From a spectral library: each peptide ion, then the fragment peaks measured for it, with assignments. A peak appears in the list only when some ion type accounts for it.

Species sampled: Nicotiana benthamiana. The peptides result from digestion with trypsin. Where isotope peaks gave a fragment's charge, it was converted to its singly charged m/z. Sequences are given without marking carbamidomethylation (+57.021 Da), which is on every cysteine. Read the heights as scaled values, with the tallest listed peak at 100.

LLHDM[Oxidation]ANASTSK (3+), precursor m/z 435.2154
110.0716	81	H immonium
129.1024	100	y1-H2O
130.0864	29	y1-NH3
147.1128	43	y1
199.1804	19	a2
234.1447	33	y2
240.1343	11	b4(2+)
313.6520	10	b5(2+)
335.1921	18	y3
422.2244	33	y4
479.2612	16	b4
493.2615	44	y5
562.2980	20	b5-CH4SO
607.3041	20	y6
626.2957	17	b5
633.3359	13	b6-CH4SO
697.3329	19	b6
1060.4363	10	y10-NH3
1173.5208	12	y11-NH3
Match confidence: very high, 99%

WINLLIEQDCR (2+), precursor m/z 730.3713
159.0917	45	W immonium
200.1389	6	internal-IN-CO
228.1341	12	internal-IN
272.1756	100	a2
300.1705	29	b2
335.1494	41	y2
341.2184	19	internal-INL
397.1865	10	b3-NH3
414.2134	44	b3
454.3026	4	internal-INLL
499.3024	8	a4
510.2713	4	b4-NH3
527.2979	16	b4
578.2353	15	y4
640.3817	5	b5
707.2774	39	y5
820.3616	78	y6
933.4459	59	y7
1046.5302	25	y8
1143.5472	6	y9-NH3
1160.5728	88	y9
1273.6572	7	y10
Match confidence: very high, 99%

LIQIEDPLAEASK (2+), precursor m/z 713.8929
101.0714	49	Q immonium
102.0553	8	E immonium
129.1023	16	y1-H2O
130.0863	9	y1-NH3
147.1127	20	y1
199.1804	100	a2
214.1549	22	internal-IQ-CO
225.1233	14	internal-IE-H2O
227.1752	39	b2
234.1446	10	y2
242.1498	28	internal-IQ
243.1336	6	internal-IE
245.0767	7	internal-ED
305.1815	16	y3
355.2337	64	b3
411.2233	9	internal-PLAE
434.2244	19	y4
482.2606	7	internal-PLAEA
505.2615	24	y5
830.4253	34	y8
941.4569	10	y9-H2O
959.4680	67	y9
1072.5515	59	y10
1182.5995	49	y11-H2O
1183.5844	25	y11-NH3
1200.6108	23	y11
Match confidence: very high, 99%

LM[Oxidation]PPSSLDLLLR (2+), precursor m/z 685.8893
175.1188	5	y1
185.0921	1	internal-PS
197.1284	2	b2-CH4SO
261.1266	9	b2
514.3707	7	y4
597.2881	2	internal-PPSSLD
629.3974	1	y5
742.4813	1	y6
829.5139	3	y7
916.5464	8	y8
1013.5985	24	y9
1092.6364	2	y10-H2O
1110.6510	100	y10
Match confidence: very high, 99%

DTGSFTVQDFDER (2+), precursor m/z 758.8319
120.0810	31	F immonium
175.1190	28	y1
189.0870	27	a2
199.0714	16	b2-H2O
217.0820	34	b2
228.1343	11	internal-VQ
256.0929	26	b3-H2O
304.1613	60	y2
343.1248	27	b4-H2O
361.1353	18	b4
566.2569	27	y4
591.2412	12	b6-H2O
681.2843	36	y5
791.3315	11	y6-H2O
792.3146	16	y6-NH3
809.3429	84	y6
908.4111	70	y7
1009.4586	100	y8
1156.5266	53	y9
1300.5803	17	y11
Match confidence: very high, 99%